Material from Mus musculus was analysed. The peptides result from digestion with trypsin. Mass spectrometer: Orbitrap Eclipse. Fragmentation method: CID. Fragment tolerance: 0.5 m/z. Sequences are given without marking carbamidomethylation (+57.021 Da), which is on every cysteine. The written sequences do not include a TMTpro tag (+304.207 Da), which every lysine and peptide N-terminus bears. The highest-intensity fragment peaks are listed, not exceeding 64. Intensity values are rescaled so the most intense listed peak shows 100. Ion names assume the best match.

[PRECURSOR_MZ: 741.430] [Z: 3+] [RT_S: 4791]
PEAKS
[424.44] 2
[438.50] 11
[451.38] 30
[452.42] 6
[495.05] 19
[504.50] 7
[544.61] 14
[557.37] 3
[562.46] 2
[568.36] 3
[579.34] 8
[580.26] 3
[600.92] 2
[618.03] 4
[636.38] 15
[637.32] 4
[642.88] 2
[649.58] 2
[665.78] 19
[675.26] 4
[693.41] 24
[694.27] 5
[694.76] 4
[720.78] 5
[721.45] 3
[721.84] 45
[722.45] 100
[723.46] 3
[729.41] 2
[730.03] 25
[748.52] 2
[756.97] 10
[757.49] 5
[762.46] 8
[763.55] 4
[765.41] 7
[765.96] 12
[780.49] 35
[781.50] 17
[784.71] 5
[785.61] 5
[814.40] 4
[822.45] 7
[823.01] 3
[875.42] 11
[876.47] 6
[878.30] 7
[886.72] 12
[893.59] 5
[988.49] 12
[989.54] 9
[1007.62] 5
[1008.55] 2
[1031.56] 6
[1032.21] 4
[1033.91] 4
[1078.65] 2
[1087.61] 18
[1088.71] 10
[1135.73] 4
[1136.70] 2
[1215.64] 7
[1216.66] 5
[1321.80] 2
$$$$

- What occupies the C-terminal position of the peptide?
  Lysine, i.e. K.

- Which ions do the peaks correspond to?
  y(1)+: 451.38
y(2)+: 579.34
y(3)+: 636.38
y(4)+: 693.41
y(5)+: 780.49
y(7)+: 1007.62
y(7)++: 504.50
y(8)+: 1135.73
y(8)++: 568.36
y(9)++: 618.03
b(5)+: 875.42
b(6)+: 988.49
b(7)+: 1087.61
b(7)++: 544.61
b(8)+: 1215.64
b(10)++: 721.84
b(11)++: 765.41
b(13)++: 822.45
b(14)++: 886.72
b(4)+ or y(5)-H2O+: 762.46
y(1)+ isotope: 452.42
y(2)+ isotope: 580.26
y(3)+ isotope: 637.32
y(4)+ isotope: 694.27
y(5)+ isotope: 781.50
b(6)+ isotope: 989.54
y(7)+ isotope: 1008.55
b(7)+ isotope: 1088.71
y(8)+ isotope: 1136.70

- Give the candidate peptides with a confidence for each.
  NTQNILVQNLSGGQK (99%)